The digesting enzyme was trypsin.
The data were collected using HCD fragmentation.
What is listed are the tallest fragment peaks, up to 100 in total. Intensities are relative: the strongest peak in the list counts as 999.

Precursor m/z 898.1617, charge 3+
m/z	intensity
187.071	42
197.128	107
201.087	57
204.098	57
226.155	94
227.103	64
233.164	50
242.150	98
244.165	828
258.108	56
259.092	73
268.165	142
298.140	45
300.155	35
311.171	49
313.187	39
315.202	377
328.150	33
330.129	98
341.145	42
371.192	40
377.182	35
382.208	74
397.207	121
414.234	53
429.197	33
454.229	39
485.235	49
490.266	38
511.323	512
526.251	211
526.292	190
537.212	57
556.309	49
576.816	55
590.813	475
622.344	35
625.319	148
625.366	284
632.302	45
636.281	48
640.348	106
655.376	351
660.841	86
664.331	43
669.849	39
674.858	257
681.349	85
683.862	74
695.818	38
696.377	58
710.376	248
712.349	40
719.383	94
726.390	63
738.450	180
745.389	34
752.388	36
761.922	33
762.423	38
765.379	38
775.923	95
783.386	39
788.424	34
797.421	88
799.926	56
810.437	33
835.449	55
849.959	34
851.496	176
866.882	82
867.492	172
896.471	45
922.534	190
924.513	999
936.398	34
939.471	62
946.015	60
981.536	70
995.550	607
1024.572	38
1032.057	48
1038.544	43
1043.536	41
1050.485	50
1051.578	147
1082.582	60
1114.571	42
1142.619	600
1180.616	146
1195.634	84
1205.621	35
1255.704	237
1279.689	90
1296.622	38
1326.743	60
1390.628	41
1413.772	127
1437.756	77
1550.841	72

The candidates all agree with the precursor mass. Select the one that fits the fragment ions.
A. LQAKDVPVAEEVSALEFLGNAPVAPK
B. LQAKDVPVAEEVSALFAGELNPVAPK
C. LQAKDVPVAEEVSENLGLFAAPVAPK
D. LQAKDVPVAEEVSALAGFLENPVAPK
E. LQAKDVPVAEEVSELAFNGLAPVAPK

B
Per candidate, the matched b and y ions number 24 for A, 29 for B, 18 for C, 26 for D and 18 for E.

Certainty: very high
Marked peaks: int(GE) at 187.071, int(VP) at 197.128, int(AE) at 201.087, y2-H2O at 226.155, b2 at 242.150, y2 at 244.165, int(AGE) at 258.108, int(EE) at 259.092, int(PVA) at 268.165, int(VAE) at 300.155, int(NPV) at 311.171, b3 at 313.187, y3 at 315.202, int(AEE) at 330.129, int(AGEL) at 371.192, int(NPVA) at 382.208, int(PVAE) at 397.207, int(AKDV) at 414.234, int(VAEE) at 429.197, int(ELNP) at 454.229, y5 at 511.323, int(PVAEE) at 526.251, b10^2 at 526.292, b5 at 556.309, b11^2 at 590.813, int(PVAEEV) at 625.319, y6 at 625.366, b12^2 at 640.348, b6 at 655.376, b13-H2O^2 at 674.858, b13^2 at 683.862, b14-H2O^2 at 710.376, b14^2 at 719.383, y7 at 738.450, b15^2 at 775.923, b8 at 851.496, y8 at 867.492, b9 at 922.534, y9 at 924.513, y10 at 995.550, b10 at 1051.578, y11 at 1142.619, b11 at 1180.616, y12 at 1255.704, b12 at 1279.689, y13 at 1326.743, y14 at 1413.772, b14 at 1437.756, b15 at 1550.841